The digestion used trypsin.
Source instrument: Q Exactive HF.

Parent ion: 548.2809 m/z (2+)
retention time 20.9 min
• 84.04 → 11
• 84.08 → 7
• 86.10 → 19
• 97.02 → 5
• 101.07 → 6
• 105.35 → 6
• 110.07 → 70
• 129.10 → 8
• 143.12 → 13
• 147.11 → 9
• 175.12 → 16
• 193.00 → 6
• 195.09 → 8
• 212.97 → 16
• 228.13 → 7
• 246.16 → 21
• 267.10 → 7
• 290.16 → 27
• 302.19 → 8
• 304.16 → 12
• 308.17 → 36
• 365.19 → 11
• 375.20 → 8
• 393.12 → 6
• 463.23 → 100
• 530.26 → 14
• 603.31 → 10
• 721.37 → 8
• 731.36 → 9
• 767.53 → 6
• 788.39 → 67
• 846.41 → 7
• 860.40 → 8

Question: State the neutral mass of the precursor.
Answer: Mass (neutral) 1094.547 Da, computed as (m/z − 1.00728) × 2.

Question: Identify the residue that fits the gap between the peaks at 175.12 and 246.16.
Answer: The gap is 71.04, which matches alanine (A), residue mass 71.04.

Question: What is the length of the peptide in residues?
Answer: It has 10 residues.

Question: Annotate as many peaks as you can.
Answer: 175.12 [y1]; 246.16 [y2]; 375.20 [y3]; 603.31 [y5]; 731.36 [y6]; 788.39 [y7]; 463.23 [y8^2]; 308.17 [b3]; 365.19 [b4]; 290.16 [b3-H2O]; 143.12 [a2]; 195.09 [int. HG]; 84.04 [imm E-H2O]; 86.10 [imm L/I]; 101.07 [imm Q]; 110.07 [imm H]

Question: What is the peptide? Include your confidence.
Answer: GLHGQLDEAR
Certainty: 99%

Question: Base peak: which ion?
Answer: The ion observed at m/z 463.23 is y8^2. It represents the last 8 residues (HGQLDEAR), charge 2+.

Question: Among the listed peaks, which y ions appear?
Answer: y1, y2, y3, y5, y6, y7 and y8.